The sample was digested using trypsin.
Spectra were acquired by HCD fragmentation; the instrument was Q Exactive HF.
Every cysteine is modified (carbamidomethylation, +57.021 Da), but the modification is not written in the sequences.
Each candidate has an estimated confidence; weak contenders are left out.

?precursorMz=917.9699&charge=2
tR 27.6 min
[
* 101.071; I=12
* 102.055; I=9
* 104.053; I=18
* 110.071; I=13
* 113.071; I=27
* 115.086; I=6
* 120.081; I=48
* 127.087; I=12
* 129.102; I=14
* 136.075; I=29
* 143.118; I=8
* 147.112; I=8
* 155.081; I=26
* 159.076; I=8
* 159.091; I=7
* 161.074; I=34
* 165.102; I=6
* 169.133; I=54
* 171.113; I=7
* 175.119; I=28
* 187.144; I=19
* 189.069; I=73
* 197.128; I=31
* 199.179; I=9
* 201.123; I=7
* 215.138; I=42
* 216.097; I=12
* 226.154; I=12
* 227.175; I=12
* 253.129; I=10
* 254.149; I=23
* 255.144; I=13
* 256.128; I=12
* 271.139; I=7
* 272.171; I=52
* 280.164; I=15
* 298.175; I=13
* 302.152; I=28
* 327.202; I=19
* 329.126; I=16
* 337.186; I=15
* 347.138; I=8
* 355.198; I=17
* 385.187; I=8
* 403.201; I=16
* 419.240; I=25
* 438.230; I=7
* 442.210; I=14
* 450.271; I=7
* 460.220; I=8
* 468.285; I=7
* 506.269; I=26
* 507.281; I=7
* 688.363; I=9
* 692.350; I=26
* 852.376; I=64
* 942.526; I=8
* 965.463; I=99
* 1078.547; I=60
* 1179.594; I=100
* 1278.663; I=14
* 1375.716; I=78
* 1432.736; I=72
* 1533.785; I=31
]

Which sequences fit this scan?
GMLTGPVTILCWSFPR
Probability: 99%

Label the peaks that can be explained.
- y9+, 1179.594
- y7+, 965.463
- y11+, 1375.716
- b2+, 189.069
- y12+, 1432.736
- y6+, 852.376
- y8+, 1078.547
- internal-PV-CO, 169.133
- y2+, 272.171
- immonium F, 120.081
- internal-LT, 215.138
- a2+, 161.074
- y13+, 1533.785
- internal-PV, 197.128
- b3+, 302.152
- y1+, 175.119
- y5+, 692.350
- internal-GP, 155.081
- y4+, 506.269
- y3+, 419.240
- internal-GPV, 254.149
- internal-LT-CO, 187.144
- immonium M, 104.053
- internal-TGPV, 355.198
- b4+, 403.201
- internal-PVT-H2O, 280.164
- b5-H2O+, 442.210
- y10+, 1278.663
- y2-NH3+, 255.144
- internal-PVT, 298.175
- internal-IL, 227.175
- internal-TGP, 256.128
- internal-GP-CO, 127.087
- internal-IL-CO, 199.179
- y11++, 688.363
- b4-H2O+, 385.187
- b5+, 460.220
- internal-TG, 159.076
- immonium W, 159.091
- internal-VT, 201.123

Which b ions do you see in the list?
b2, b3, b4 and b5.

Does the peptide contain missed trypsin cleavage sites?
None were missed.